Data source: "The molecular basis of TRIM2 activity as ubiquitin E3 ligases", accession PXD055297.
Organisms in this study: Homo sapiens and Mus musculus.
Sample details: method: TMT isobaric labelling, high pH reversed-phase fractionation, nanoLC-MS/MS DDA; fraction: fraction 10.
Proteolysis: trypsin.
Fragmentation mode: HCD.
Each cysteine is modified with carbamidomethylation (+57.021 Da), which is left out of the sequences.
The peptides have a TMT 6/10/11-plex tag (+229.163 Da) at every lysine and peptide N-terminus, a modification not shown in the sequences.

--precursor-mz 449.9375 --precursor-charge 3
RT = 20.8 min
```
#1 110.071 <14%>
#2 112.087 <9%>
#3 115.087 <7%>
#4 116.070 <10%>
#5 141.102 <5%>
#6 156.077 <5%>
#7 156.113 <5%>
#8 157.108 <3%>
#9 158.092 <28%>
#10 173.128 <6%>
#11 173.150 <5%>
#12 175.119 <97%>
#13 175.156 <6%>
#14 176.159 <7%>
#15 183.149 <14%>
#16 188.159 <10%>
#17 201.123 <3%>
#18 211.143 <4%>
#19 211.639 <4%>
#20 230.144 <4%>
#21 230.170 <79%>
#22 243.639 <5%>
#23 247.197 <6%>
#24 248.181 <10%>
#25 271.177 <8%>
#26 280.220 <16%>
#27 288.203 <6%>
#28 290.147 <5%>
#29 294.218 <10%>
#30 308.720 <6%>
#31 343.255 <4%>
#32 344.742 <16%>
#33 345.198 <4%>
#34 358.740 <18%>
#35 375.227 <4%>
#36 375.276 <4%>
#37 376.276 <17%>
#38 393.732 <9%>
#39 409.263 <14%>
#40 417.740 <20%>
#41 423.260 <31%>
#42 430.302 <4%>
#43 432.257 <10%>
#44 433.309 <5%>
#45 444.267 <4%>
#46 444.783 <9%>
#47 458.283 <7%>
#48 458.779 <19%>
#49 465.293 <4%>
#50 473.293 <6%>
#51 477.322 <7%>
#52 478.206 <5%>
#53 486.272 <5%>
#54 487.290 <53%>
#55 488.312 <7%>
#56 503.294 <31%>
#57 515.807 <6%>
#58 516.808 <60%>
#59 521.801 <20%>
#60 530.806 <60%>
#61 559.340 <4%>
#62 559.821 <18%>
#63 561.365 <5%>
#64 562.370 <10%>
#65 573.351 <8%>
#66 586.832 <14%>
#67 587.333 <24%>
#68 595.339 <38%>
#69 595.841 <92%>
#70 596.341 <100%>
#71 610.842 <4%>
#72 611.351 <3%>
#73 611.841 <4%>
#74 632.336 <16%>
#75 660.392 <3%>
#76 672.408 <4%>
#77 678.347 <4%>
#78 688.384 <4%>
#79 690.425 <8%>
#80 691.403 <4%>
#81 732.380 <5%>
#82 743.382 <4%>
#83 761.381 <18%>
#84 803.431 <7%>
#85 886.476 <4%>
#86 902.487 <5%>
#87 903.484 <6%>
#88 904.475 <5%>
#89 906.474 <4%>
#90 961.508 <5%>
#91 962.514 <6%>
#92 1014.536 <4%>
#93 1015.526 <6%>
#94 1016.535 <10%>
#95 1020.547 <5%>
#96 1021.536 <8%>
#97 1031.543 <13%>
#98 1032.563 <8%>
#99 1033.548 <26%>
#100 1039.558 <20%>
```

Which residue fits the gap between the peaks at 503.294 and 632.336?
For a gap of 129.042, the match is glutamate (E), with residue mass 129.043.

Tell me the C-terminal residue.
Arginine, i.e. R.

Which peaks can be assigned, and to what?
- 175.119: y(1)
- 288.203: y(2)
- 432.257: y(4)
- 503.294: y(5)
- 632.336: y(6)
- 761.381: y(7)
- 294.218: b(1)++
- 358.740: b(2)++
- 423.260: b(3)++
- 458.779: b(4)++
- 487.290: b(5)++
- 530.806: b(6)++
- 157.108: y(1)-H2O
- 158.092: y(1)-NH3
- 271.177: y(2)-NH3
- 486.272: y(5)-NH3
- 243.639: y(5)-NH3++
- 521.801: b(6)-H2O++
- 444.267: prec-NH3+++
- 112.087: R-NH3 immonium
- 230.170: whole tag

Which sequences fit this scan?
  KEEAGSLR (99%)

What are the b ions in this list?
b1, b2, b3, b4, b5 and b6.

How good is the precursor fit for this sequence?
theoretical_mz=449.9381; error=-1.3 ppm.

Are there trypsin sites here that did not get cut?
The number of missed sites is 1: after K1.